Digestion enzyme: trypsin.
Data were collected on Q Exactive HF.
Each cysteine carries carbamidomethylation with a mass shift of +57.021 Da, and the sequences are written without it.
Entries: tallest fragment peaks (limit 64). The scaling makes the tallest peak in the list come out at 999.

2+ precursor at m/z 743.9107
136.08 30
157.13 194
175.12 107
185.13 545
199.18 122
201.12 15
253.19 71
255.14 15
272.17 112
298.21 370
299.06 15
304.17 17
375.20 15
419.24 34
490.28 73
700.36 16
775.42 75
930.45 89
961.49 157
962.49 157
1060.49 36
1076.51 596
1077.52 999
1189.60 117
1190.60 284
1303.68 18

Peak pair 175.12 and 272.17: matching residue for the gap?
The distance between the peaks is 97.05, which fits the residue mass of proline (P), 97.05.

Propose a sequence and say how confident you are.
IALIDGQ(deam)WVAFPR (0.95)

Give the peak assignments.
a(2) 157.13, y(1) 175.12, b(2) 185.13, y(2)-NH3 255.14, y(2) 272.17, b(3) 298.21, y(3) 419.24, y(4) 490.28, y(6) 775.42, y(8) 961.49, y(8) isotope 962.49, y(9) 1076.51, y(10) 1189.60

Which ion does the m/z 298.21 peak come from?
That's b(3) at m/z 298.21, in other words the first 3 residues (IAL), charge 1+.

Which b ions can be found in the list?
b2 and b3.

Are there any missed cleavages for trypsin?
It has none.

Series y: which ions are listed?
y1, y2, y3, y4, y6, y8, y9 and y10.